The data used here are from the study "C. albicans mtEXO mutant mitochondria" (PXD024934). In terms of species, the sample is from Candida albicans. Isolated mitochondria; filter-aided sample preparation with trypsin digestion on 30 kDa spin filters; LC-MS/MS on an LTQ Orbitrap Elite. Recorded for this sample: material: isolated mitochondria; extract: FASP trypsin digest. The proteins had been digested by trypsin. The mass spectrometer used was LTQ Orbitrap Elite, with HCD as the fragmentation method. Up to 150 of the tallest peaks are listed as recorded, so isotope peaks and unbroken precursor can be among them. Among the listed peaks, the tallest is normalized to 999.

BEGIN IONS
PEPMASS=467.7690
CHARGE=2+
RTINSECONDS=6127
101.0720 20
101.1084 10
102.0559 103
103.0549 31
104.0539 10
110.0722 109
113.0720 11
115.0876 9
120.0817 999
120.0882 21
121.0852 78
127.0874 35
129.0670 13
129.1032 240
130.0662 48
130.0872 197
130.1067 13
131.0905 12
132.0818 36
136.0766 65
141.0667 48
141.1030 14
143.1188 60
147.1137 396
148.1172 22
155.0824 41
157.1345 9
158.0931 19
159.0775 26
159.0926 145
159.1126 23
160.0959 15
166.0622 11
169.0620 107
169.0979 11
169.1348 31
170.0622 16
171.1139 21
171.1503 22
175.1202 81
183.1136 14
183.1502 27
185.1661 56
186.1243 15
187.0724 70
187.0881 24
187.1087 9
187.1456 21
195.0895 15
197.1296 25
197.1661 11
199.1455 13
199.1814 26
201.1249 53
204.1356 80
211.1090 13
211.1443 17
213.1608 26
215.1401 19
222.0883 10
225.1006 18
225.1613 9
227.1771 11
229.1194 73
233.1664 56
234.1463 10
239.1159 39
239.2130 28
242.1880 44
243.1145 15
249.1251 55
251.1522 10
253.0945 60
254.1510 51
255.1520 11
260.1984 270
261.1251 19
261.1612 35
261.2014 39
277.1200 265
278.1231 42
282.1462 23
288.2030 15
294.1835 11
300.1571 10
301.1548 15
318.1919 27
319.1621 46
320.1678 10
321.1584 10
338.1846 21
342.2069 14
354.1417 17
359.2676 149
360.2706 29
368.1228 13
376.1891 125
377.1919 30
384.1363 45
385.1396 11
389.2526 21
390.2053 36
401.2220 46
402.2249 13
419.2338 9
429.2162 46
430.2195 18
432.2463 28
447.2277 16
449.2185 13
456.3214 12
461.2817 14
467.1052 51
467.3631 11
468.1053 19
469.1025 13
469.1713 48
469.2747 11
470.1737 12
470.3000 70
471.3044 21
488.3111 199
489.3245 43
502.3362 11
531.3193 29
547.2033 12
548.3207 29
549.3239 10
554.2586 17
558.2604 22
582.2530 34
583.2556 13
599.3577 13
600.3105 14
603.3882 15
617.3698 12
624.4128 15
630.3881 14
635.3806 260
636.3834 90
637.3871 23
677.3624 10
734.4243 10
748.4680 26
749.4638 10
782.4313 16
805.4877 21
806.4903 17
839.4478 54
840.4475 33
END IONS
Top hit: EGLFEVLK, 99%
PTMs: none; Elemental formula: C44H71N9O13; Theoretical neutral mass: 933.5171 Da; Precursor error: +6.7 ppm; Backbone bonds with an ion: 7 of 7; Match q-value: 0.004; Protein: enoyl-[acyl-carrier-protein] reductase (ETR1, A0A1D8PIW1); Species: Candida albicans; Termini: one end was not made by the enzyme
Interpreted peaks: 147.1137 = y1; 260.1984 = y2; 359.2676 = y3; 488.3111 = y4; 635.3806 = y5; 318.1919 = y5++; 748.4680 = y6; 805.4877 = y7; 187.0724 = b2; 300.1571 = b3; 447.2277 = b4; 129.1032 = y1-H2O; 130.0872 = y1-NH3; 242.1880 = y2-H2O; 470.3000 = y4-H2O; 617.3698 = y5-H2O; 169.0620 = b2-H2O; 282.1462 = b3-H2O; 429.2162 = b4-H2O; 558.2604 = b5-H2O; 102.0559 = a1; 159.0775 = a2; 419.2338 = a4; 143.1188 = internal-GL-CO; 171.1139 = internal-GL; 185.1661 = internal-VL-CO; 201.1249 = internal-EV-CO; 211.1090 = internal-EV-H2O; 213.1608 = internal-VL; 229.1194 = internal-EV; 233.1664 = internal-LF-CO; 249.1251 = internal-FE-CO; 261.1612 = internal-LF; 277.1200 = internal-FE; 342.2069 = internal-EVL; 376.1891 = internal-FEV; 390.2053 = internal-LFE; 101.1084 = Imm-K; 120.0817 = Imm-F; 121.0852 = Imm-F M+1; 130.1067 = y1-H2O M+1; 131.0905 = y1-NH3 M+1; 148.1172 = y1 M+1; 261.2014 = y2 M+1; 278.1231 = internal-FE M+1; 360.2706 = y3 M+1; 377.1919 = internal-FEV M+1; 430.2195 = b4-H2O M+1; 471.3044 = y4-H2O M+1; 636.3834 = y5 M+1; 637.3871 = y5 M+2; 806.4903 = y7 M+1